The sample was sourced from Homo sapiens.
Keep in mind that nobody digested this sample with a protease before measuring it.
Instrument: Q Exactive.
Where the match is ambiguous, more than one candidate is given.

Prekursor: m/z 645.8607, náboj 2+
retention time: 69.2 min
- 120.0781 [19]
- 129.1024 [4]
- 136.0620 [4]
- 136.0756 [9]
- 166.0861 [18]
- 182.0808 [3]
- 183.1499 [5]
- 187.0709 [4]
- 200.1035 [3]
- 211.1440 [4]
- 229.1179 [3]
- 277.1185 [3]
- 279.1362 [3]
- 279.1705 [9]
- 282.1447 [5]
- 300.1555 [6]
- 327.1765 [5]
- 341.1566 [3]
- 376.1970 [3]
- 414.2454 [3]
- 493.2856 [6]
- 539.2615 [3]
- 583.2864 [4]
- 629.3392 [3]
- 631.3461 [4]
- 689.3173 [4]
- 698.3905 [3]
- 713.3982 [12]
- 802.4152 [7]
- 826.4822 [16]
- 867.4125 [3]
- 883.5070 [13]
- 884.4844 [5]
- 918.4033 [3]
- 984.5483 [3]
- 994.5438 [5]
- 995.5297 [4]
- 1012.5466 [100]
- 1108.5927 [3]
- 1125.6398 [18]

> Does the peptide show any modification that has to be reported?
No, none to report.

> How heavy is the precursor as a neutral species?
Using (m/z − 1.00728) × 2, the mass is 1289.707 Da.

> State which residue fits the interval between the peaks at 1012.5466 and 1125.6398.
Measured gap 113.0932 versus residue mass 113.0841: a match to leucine or isoleucine (L/I).

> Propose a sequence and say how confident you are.
KPYNPILGEIF (0.99)

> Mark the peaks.
| m/z | ion |
|---|---|
| 166.0861 | y1 |
| 279.1705 | y2 |
| 713.3982 | b6 |
| 826.4822 | b7 |
| 883.5070 | b8 |
| 1012.5466 | b9 |
| 1125.6398 | b10 |
| 884.4844 | y8-18 |
| 583.2864 | b5-17 |
| 994.5438 | b9-18 |
| 984.5483 | a9 |
| 183.1499 | internal PI-28 |
| 187.0709 | internal GE |
| 211.1440 | internal PI |
| 282.1447 | internal LGE-18 |
| 300.1555 | internal LGE |
| 698.3905 | internal PYNPIL |
| 136.0756 | imm. Y |

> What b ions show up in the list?
b6, b7, b8, b9 and b10.

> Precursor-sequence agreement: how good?
Taking 645.8583 as the calculated m/z, the error equals +3.8 ppm.

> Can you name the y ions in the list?
y1 and y2.

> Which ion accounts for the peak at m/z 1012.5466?
The ion b9 accounts for m/z 1012.5466: the first 9 residues (KPYNPILGE), charge 1+.